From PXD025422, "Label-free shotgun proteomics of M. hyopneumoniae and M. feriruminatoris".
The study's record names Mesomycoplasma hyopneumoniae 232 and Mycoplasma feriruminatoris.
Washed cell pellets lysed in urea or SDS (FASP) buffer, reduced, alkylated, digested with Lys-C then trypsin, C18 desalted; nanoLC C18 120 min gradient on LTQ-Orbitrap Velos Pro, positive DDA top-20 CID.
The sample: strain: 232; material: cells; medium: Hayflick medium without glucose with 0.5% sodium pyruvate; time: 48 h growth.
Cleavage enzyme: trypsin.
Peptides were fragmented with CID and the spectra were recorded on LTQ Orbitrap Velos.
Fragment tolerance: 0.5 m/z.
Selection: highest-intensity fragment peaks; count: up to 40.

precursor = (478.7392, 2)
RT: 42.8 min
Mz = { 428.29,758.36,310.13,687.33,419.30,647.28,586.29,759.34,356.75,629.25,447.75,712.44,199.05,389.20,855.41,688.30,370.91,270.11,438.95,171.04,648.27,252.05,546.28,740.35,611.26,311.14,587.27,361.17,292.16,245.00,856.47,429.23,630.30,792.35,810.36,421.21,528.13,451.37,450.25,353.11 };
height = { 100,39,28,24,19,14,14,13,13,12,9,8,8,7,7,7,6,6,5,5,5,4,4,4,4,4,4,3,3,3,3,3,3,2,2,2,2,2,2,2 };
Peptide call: TPATFEYK, near certain
Formula: C45H65N9O14
Mass error: -1.3 ppm
Explained intensity: 81%
Protein: Transcription termination/antitermination protein NusG (nusG, Q5ZZQ0)
Position in protein: 176-183
Protein's organism: Mesomycoplasma hyopneumoniae
Peak assignments: y2 = 310.13, y4 = 586.29, y5 = 687.33, y6 = 758.36, y7 = 855.41, y7^2+ = 428.29, b2 = 199.05, b3 = 270.11, b6 = 647.28, b7 = 810.36, y2-18 = 292.16, y3-18 = 421.21, y6-18 = 740.35, y7-18^2+ = 419.30, b3-18 = 252.05, b4-18 = 353.11, b6-18 = 629.25, b7-18 = 792.35, a2 = 171.04, y4 isotope = 587.27, b6-18 isotope = 630.30, b6 isotope = 648.27, y5 isotope = 688.30, y6 isotope = 759.34, y7 isotope = 856.47